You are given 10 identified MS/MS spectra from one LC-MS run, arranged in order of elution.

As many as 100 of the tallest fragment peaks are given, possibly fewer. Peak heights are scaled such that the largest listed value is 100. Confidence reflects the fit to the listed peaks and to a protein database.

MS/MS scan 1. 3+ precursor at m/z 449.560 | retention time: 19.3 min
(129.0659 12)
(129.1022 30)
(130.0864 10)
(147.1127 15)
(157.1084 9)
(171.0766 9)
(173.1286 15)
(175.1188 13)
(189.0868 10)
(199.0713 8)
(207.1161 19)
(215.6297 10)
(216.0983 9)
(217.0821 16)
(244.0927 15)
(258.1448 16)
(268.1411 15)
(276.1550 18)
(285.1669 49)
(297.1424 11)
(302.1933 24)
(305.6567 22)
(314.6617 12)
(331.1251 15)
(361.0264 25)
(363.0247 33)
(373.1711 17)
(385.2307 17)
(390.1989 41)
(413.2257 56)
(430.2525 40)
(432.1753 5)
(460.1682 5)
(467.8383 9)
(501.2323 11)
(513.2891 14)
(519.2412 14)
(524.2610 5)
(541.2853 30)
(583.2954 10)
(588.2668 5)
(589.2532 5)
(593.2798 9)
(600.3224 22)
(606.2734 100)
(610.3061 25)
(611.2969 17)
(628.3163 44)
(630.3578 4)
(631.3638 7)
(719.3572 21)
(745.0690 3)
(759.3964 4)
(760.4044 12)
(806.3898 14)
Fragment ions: y1 at 147.11, y2 at 276.16, y3 at 390.20, y4 at 519.24, y5 at 606.27, y6 at 719.36, y7 at 806.39, b2 at 285.17, b3 at 413.23, b3++ at 207.12, b4 at 541.29, b5 at 628.32, b5++ at 314.66, y1-H2O at 129.10, y1-NH3 at 130.09, y2-H2O at 258.14, y3-NH3 at 373.17, y4-H2O at 501.23, y5-H2O at 588.27, b2-NH3 at 268.14, b4-NH3 at 524.26, b5-H2O at 610.31, b5-H2O++ at 305.66, a3 at 385.23, a4 at 513.29, a5 at 600.32, int. SE-CO at 189.09, int. SE-H2O at 199.07, int. QS at 216.10, int. SE at 217.08, int. EN at 244.09, int. SEN at 331.13, int. SENE at 460.17
First choice: RQQQSISENEK - very high
Residues whose order the peaks leave open: R1-Q2

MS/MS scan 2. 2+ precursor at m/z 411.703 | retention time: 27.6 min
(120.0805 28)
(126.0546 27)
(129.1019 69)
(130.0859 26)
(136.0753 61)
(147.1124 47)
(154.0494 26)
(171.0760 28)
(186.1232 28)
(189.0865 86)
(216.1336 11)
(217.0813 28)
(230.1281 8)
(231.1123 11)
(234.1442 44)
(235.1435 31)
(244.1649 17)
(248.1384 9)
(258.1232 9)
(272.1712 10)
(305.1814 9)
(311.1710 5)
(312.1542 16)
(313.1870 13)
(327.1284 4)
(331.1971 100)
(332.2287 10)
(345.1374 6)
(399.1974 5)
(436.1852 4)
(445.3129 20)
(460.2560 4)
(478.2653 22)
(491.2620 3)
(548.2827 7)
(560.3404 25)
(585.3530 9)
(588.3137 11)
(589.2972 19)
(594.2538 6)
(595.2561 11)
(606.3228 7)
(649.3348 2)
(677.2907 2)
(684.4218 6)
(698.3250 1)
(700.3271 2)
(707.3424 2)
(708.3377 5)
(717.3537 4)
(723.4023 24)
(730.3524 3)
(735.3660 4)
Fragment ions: y1 at 147.11, y2 at 234.14, y3 at 331.20, y4 at 478.27, y5 at 606.32, y6 at 735.37, b2 at 217.08, b3 at 345.14, y1-H2O at 129.10, y1-NH3 at 130.09, y2-H2O at 216.13, y3-H2O at 313.19, y4-H2O at 460.26, y5-H2O at 588.31, y5-NH3 at 589.30, y6-H2O at 717.35, b3-H2O at 327.13, a2 at 189.09, immonium F at 120.08
First choice: SEQFPSK - very high
Residues whose order the peaks leave open: none

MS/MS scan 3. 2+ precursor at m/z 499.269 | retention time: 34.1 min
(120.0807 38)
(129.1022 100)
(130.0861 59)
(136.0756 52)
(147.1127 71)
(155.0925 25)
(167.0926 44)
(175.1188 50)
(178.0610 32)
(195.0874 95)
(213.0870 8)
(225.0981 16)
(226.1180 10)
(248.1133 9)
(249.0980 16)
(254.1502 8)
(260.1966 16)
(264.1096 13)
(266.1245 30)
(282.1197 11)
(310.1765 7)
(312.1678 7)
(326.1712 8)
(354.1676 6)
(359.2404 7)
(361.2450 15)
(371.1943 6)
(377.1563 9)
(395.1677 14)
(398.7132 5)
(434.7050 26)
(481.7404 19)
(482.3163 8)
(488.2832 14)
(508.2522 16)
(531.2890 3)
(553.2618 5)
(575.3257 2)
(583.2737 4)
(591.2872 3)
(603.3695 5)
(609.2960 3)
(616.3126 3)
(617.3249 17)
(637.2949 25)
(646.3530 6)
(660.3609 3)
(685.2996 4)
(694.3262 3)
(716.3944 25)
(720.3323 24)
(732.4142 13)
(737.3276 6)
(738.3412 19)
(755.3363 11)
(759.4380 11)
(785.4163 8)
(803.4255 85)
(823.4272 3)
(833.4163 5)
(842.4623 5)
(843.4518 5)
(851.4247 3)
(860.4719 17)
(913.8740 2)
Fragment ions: y1 at 147.11, y2 at 260.20, y3 at 361.25, y5 at 603.37, y6 at 732.41, y7 at 860.47, b2 at 266.12, b3 at 395.17, b4 at 508.25, b5 at 637.29, b6 at 738.34, b7 at 851.42, y1-H2O at 129.10, y1-NH3 at 130.09, y7-H2O at 842.46, y7-NH3 at 843.45, b2-H2O at 248.11, b2-NH3 at 249.10, b3-H2O at 377.16, b6-H2O at 720.33, b7-H2O at 833.42, a5 at 609.30, a7 at 823.43, int. QEL at 371.19
First choice: HQELETLK - very high
Residues whose order the peaks leave open: none

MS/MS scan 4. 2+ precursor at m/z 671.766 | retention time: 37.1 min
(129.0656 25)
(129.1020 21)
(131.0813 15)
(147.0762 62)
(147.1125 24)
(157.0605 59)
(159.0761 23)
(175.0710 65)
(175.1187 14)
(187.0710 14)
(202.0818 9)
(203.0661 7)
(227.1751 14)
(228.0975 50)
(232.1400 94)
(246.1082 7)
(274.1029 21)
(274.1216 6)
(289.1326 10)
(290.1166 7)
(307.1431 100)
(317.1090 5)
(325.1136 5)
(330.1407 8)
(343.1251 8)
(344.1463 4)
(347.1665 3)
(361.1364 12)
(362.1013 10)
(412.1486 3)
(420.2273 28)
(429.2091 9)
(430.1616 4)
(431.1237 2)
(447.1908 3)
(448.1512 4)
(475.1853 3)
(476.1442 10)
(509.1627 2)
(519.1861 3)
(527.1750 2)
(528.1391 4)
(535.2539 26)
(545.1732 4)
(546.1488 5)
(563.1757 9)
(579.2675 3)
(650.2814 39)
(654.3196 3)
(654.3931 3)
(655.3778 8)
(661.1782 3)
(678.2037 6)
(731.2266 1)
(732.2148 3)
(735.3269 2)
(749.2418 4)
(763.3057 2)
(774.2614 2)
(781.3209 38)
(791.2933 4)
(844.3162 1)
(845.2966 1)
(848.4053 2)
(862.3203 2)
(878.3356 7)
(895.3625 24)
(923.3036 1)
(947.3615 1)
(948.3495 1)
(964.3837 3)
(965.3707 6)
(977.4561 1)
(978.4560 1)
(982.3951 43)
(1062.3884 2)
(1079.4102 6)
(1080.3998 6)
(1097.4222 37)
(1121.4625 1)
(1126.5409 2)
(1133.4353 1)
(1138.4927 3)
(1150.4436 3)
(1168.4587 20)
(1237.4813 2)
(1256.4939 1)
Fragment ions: y1 at 147.11, y2 at 307.14, y3 at 420.23, y4 at 535.25, y5 at 650.28, y6 at 781.32, y7 at 895.36, y8 at 982.40, y9 at 1097.42, y10 at 1168.46, b2 at 175.07, b3 at 246.11, b4 at 361.14, b9 at 923.30, y1-H2O at 129.10, y2-H2O at 289.13, y2-NH3 at 290.12, y6-H2O at 763.31, y7-NH3 at 878.34, y8-H2O at 964.38, y8-NH3 at 965.37, y9-H2O at 1079.41, y9-NH3 at 1080.40, y10-H2O at 1150.44, y11-H2O at 1237.48, b2-H2O at 157.06, b3-H2O at 228.10, b4-H2O at 343.13, a2 at 147.08, int. SA-CO at 131.08, int. SA at 159.08, int. AD at 187.07, int. SN at 202.08, int. DS at 203.07, int. SAD at 274.10, int. IC(+57.02) at 274.12, int. DSN at 317.11, int. DDI at 344.15, int. MDD at 362.10, int. DSNM at 448.15, int. MDDI at 475.19, int. NMDD at 476.14
First choice: SSADSNMDDIC(+57.02)K - very high
Residues whose order the peaks leave open: none

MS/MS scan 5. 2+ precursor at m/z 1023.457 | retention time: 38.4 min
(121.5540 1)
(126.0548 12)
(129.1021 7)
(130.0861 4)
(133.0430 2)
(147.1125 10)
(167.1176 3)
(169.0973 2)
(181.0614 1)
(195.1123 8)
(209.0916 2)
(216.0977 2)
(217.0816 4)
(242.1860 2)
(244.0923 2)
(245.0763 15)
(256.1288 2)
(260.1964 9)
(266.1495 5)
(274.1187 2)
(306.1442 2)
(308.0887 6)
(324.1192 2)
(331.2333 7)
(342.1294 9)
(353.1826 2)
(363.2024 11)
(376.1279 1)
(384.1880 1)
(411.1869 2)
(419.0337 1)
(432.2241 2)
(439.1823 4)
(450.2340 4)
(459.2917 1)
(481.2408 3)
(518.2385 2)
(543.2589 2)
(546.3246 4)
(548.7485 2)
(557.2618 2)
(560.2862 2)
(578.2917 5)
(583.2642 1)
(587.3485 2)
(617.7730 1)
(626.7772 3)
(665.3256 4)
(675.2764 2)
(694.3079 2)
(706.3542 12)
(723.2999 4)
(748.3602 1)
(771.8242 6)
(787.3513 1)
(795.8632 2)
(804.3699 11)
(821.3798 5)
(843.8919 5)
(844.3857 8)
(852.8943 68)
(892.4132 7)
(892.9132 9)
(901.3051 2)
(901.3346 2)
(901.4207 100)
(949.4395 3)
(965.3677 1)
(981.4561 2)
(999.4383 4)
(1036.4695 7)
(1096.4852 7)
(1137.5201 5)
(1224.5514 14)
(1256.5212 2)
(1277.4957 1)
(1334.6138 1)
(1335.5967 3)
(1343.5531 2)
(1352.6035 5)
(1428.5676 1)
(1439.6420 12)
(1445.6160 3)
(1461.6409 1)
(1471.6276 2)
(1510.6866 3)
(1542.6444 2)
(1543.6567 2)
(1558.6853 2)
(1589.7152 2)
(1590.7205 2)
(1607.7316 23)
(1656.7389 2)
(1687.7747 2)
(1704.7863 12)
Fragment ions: y1 at 147.11, y2 at 260.20, y3 at 331.23, y4 at 459.29, y5 at 546.32, y6 at 706.35, y7 at 821.38, y8 at 949.44, y9 at 1036.47, y10 at 1137.52, y11 at 1224.55, y12 at 1352.60, y13 at 1439.64, y14 at 1510.69, y15 at 1607.73, y15++ at 804.37, y16 at 1704.79, y16++ at 852.89, y17++ at 901.42, b2 at 245.08, b3 at 342.13, b4 at 439.18, b7 at 694.31, y1-H2O at 129.10, y1-NH3 at 130.09, y2-H2O at 242.19, y15-H2O at 1589.72, y15-NH3++ at 795.86, y16-H2O++ at 843.89, y16-NH3++ at 844.39, y17-H2O++ at 892.41, y17-NH3++ at 892.91, b3-H2O at 324.12, a2 at 217.08, a4 at 411.19, int. PP-CO at 167.12, int. PA at 169.10, int. PP at 195.11, int. SQ at 216.10, int. QD at 244.09, int. PAS at 256.13, int. PPA at 266.15, int. PPAS at 353.18, int. PPPA at 363.20, int. C(+57.02)SQ at 376.13, int. PASQ at 384.19, int. PPPAS at 450.23, int. PPASQ at 481.24, int. PPPASQ at 578.29, immonium C(cam) at 133.04, y15-H2O isotope at 1590.72
First choice: DEPPPASQSTSQDC(+57.02)SQALK - very high
Residues whose order the peaks leave open: D1-E2

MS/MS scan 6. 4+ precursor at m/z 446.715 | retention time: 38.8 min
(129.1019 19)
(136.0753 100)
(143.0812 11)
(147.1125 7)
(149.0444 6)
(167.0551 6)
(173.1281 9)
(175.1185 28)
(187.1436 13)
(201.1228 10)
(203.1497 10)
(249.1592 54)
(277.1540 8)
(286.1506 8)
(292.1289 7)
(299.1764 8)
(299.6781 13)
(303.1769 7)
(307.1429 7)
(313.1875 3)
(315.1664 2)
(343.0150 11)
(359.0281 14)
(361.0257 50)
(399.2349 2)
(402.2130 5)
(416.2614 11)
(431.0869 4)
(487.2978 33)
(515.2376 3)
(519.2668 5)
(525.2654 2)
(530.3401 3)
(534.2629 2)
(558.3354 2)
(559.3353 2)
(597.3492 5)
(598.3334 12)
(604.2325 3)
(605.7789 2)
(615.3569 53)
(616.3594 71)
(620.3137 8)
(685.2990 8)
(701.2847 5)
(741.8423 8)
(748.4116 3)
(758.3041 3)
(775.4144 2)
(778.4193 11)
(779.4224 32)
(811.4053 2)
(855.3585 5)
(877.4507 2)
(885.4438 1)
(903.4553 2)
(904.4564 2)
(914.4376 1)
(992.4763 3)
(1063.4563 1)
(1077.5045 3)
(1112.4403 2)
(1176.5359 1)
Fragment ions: y1 at 147.11, y2 at 307.14, y4 at 604.23, y5 at 701.28, y6 at 758.30, y7 at 855.36, y9 at 1112.44, y11++ at 685.30, y12++ at 741.84, b2 at 201.12, y1-H2O at 129.10, a2 at 173.13
First choice: LSTLTRPC(+57.02)PGPC(+57.02)HC(+57.02)K - high
Residues whose order the peaks leave open: L1-S2, T5-R6, P7-C8, C12-H13

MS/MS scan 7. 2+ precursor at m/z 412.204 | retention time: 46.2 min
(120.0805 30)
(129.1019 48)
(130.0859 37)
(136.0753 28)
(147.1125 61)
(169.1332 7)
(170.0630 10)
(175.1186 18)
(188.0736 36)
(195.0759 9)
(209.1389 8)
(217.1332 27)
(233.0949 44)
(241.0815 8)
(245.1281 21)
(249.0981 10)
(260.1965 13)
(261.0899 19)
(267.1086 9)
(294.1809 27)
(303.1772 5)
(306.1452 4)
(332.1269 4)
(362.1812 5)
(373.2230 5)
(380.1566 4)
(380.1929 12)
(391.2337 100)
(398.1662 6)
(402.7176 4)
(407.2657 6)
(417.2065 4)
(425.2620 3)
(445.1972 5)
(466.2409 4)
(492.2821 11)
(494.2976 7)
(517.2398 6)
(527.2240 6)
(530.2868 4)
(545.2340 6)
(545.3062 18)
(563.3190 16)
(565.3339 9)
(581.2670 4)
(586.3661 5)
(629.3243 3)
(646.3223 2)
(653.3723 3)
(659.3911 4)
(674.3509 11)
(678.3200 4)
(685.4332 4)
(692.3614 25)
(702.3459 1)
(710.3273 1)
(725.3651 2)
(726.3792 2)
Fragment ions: y1 at 147.11, y2 at 294.18, y3 at 391.23, y4 at 492.28, y5 at 563.32, y6 at 692.36, b2 at 261.09, b3 at 332.13, y1-H2O at 129.10, y1-NH3 at 130.09, y3-H2O at 373.22, y5-H2O at 545.31, y6-H2O at 674.35, a2 at 233.09, int. PF-CO at 217.13, int. PF at 245.13, immonium F at 120.08
First choice: MEATPFK - very high
Residues whose order the peaks leave open: none

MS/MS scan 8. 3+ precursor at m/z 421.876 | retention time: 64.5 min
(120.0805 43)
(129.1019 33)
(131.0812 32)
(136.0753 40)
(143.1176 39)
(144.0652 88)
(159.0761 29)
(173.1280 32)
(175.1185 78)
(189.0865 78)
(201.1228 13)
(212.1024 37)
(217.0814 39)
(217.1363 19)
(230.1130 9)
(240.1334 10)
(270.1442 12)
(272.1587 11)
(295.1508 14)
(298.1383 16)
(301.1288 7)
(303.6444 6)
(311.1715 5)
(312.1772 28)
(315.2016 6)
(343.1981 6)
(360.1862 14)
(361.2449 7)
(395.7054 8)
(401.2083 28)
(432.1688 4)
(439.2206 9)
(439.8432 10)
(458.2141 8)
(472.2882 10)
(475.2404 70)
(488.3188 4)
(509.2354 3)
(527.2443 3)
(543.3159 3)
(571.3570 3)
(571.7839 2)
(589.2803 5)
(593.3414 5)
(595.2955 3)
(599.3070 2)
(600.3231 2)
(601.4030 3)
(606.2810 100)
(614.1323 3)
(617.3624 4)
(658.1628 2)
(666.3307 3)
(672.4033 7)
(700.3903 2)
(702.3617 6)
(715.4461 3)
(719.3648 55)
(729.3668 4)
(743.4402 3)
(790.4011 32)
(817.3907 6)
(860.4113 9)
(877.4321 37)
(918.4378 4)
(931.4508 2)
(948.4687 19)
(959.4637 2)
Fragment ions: y1 at 175.12, y2 at 312.18, y3 at 475.24, y4 at 606.28, y4++ at 303.64, y5 at 719.36, y5++ at 360.19, y6 at 790.40, y6++ at 395.71, y7 at 877.43, y7++ at 439.22, y8 at 948.47, b2 at 217.08, y2-NH3 at 295.15, y3-NH3 at 458.21, y7-NH3 at 860.41, y8-NH3 at 931.45, b3-H2O at 298.14, b6-H2O at 527.24, a2 at 189.09, int. AS-CO at 131.08, int. AS at 159.08, int. TV-CO at 173.13, int. TV at 201.12, int. ASA-H2O at 212.10, int. ASA at 230.11, int. TVA at 272.16, int. YH at 301.13, int. ASAL at 343.20, int. MYH at 432.17, immonium Y at 136.08
First choice: DTVASALMYHR - very high
Residues whose order the peaks leave open: D1-T2

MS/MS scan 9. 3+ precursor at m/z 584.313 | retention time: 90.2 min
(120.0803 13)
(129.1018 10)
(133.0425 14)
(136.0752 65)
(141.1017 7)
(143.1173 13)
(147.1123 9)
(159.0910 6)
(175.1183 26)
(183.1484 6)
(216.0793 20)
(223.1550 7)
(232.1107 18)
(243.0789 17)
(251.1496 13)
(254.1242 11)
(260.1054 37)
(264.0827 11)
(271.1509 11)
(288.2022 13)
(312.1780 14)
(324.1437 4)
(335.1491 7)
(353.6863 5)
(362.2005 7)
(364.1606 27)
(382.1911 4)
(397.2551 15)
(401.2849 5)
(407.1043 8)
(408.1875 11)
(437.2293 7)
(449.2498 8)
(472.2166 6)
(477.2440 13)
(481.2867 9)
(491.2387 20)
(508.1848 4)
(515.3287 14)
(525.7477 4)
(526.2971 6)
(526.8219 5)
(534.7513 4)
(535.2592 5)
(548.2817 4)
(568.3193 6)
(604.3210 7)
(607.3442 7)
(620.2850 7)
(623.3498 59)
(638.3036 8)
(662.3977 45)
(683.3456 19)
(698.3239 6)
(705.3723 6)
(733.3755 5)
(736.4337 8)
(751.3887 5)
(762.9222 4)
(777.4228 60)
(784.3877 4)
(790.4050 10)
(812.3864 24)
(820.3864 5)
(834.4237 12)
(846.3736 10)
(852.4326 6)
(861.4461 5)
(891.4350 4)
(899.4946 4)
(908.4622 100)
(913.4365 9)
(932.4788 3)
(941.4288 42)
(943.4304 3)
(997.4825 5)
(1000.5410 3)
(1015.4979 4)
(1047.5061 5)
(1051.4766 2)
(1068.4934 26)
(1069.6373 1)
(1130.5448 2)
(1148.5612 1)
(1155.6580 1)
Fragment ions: y1 at 147.11, y3 at 397.26, y4 at 526.30, y5 at 623.35, y5++ at 312.18, y6 at 736.43, y7 at 899.49, y8 at 1000.54, b3 at 437.23, b5 at 638.30, b6 at 751.39, b7 at 852.43, b8 at 1015.50, y1-H2O at 129.10, b6-H2O at 733.38, b7-H2O at 834.42, b8-H2O at 997.48, b10-H2O++ at 604.32, int. PEH at 364.16, int. IPEH at 477.24, immonium Y at 136.08, immonium W at 159.09
First choice: LWHNSITYIPEHIK - very high
Residues whose order the peaks leave open: L1-H3, N4-S5, H12-I13
Likely co-fragmented peptide: YRDLIEAADTIGQMR, charge 3, m/z 584.63; its peaks: y1 at 175.12, y4 at 491.24, b4 at 548.28, y6 at 705.37, b6 at 790.41, b7 at 861.45, y8 at 891.44, b8 at 932.48, b9 at 1047.51, b10 at 1148.56

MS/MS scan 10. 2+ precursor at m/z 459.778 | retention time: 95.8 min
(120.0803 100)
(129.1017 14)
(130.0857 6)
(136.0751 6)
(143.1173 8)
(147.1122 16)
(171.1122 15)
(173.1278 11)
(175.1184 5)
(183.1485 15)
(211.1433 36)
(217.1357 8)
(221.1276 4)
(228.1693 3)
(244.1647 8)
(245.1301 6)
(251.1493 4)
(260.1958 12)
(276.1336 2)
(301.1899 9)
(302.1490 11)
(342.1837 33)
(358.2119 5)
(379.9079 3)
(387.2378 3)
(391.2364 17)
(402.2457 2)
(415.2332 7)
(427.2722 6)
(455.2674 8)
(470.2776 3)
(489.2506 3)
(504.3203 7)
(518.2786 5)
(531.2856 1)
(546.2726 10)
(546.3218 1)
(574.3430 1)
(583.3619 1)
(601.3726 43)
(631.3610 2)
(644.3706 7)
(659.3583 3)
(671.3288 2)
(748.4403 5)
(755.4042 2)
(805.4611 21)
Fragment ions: y1 at 147.11, y2 at 260.20, y3 at 391.24, y4 at 504.32, y5 at 601.37, y5++ at 301.19, y6 at 748.44, y7 at 805.46, b2 at 171.11, b4 at 415.23, b6 at 659.36, y1-H2O at 129.10, y1-NH3 at 130.09, a2 at 143.12, a4 at 387.24, a6 at 631.36, int. PL-CO at 183.15, int. PL at 211.14, int. FP at 245.13, int. GFP at 302.15, int. PLM at 342.18, int. FPL at 358.21, int. PLMI at 455.27, int. FPLM at 489.25, immonium F at 120.08
First choice: IGFPLMIK - very high
Residues whose order the peaks leave open: none

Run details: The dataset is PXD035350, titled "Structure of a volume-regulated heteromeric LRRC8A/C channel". Species in the dataset: Homo sapiens and Mus musculus. The protease used was trypsin. Instrument used: Orbitrap Exploris 480.